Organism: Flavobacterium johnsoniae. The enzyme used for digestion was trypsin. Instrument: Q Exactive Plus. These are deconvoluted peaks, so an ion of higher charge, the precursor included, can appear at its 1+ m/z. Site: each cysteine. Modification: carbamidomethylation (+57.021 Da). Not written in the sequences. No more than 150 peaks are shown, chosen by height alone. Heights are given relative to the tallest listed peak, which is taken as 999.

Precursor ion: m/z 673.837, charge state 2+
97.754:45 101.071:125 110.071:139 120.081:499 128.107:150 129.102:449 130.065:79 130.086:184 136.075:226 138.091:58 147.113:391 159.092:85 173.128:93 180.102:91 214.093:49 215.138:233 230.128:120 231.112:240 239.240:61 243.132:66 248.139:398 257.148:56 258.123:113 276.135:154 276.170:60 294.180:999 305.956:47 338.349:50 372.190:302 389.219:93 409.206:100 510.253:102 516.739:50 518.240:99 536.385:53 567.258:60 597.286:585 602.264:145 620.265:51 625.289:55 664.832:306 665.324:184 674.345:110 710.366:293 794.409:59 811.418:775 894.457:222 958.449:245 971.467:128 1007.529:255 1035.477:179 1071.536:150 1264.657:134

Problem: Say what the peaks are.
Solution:
m/z 147.113: y1 +K
m/z 294.180: y2 +F
m/z 409.206: y3 +D
m/z 510.253: y4 +T
m/z 597.286: y5 +S
m/z 710.366: y6 +L
m/z 811.418: y7 +T
m/z 958.449: y8 +M(+15.99)
m/z 1071.536: y9 +L
m/z 276.135: b2 +QF
m/z 389.219: b3 +L
m/z 129.102: y1-H2O
m/z 130.086: y1-NH3
m/z 276.170: y2-H2O
m/z 894.457: y8-CH4SO
m/z 258.123: b2-H2O
m/z 372.190: b3-NH3
m/z 518.240: b4-H2O
m/z 620.265: b5-NH3
m/z 1035.477: b9-H2O
m/z 101.071: a1
m/z 248.139: a2
m/z 664.832: precursor-H2O^2
m/z 665.324: precursor-NH3^2
m/z 215.138: int TL
m/z 120.081: Imm-F

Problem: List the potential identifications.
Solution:
1. QFLM(+15.99)TLSTDFK (99%)

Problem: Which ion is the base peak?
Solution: That's y2 at m/z 294.180, in other words the last 2 residues (FK), charge 1+.

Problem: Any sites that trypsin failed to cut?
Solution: None present.

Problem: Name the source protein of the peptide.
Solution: Lipoprotein (SAMN05444388_11370, A0A1M5UA25), residues 110 to 120.